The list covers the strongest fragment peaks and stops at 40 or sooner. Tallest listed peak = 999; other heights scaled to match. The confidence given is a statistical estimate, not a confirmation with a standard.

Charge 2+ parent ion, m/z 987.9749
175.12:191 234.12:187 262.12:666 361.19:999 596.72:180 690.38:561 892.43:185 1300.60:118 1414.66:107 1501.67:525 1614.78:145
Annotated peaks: y1 +R at 175.12; y6 at 690.38; y8 +SN[+0.9840] at 892.43; y12 at 1300.60; y13 +N at 1414.66; y14 +S at 1501.67; y15 +I at 1614.78; b2 +NF at 262.12; b3 +V at 361.19; a2 at 234.12
Suggested sequence: NFVISNTSGYSN[+0.9840]SSILDR
Confidence: probable, 90%
PTMs: deamidation on N12
Calculated mass: 1973.9330 Da
Precursor mass error: +1.1 ppm
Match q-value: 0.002
Source protein: Protein farnesyltransferase/geranylgeranyltransferase type-1 subunit alpha (fnta.S, A9ULW7)
Observed mass: 1973.935 Da
Order taken from the database: N1-F2, T7-Y10, S11-N12, S13-D17

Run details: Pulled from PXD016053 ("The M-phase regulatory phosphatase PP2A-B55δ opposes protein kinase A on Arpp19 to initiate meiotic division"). The sample material stems from Xenopus laevis. Proteins trypsin-digested overnight, desalted on ZipTip C18; nanoLC (50 cm PepMap C18, 98 min gradient) on Q Exactive Plus, full scan 70,000 resolution, HCD Top20 data-dependent MS/MS. Digestion enzyme: trypsin. Note that the instrument was Q Exactive Plus.